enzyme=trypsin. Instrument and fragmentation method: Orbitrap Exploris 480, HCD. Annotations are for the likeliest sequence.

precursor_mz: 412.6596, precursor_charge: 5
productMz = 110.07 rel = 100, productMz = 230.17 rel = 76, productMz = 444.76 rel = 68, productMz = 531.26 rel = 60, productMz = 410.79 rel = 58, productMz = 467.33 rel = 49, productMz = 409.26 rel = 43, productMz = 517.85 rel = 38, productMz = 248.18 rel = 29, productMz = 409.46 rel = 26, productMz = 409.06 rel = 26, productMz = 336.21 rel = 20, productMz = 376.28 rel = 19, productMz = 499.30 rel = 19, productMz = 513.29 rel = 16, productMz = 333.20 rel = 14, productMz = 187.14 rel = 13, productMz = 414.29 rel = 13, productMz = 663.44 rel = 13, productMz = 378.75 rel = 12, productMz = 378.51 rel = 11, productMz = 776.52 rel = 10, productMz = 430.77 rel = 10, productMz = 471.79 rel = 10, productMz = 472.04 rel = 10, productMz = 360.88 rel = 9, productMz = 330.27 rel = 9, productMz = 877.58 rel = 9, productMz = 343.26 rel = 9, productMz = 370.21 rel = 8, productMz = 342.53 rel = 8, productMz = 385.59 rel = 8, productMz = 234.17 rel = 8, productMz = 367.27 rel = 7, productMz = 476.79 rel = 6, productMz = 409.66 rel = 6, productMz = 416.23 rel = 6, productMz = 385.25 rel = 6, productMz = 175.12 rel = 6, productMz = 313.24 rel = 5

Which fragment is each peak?
110.07 imm H
230.17 cleaved tag
444.76 b4^2
531.26 b3
410.79 y3^2
467.33 y4^2
409.26 precursor-17^5
517.85 y5^2
409.46 precursor-17^5 13C
409.06 precursor-18^5
376.28 y1
513.29 b5^2
342.53 b5^3
367.27 y2^2
409.66 precursor-17^5 13C2
416.23 b2

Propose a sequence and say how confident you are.
(tmt)-EGDK(tmt)HTLSK(tmt)K(tmt) - 99%

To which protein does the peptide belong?
Protein S100-A6 (S100A6, P06703), residues 23 to 32.

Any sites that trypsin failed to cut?
2 missed: after K4 and K9.

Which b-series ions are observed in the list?
b2, b3, b4 and b5.

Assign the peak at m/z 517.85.
The ion y5^2 gives the peak at m/z 517.85; it corresponds to the last 5 residues (TLSKK), charge 2+.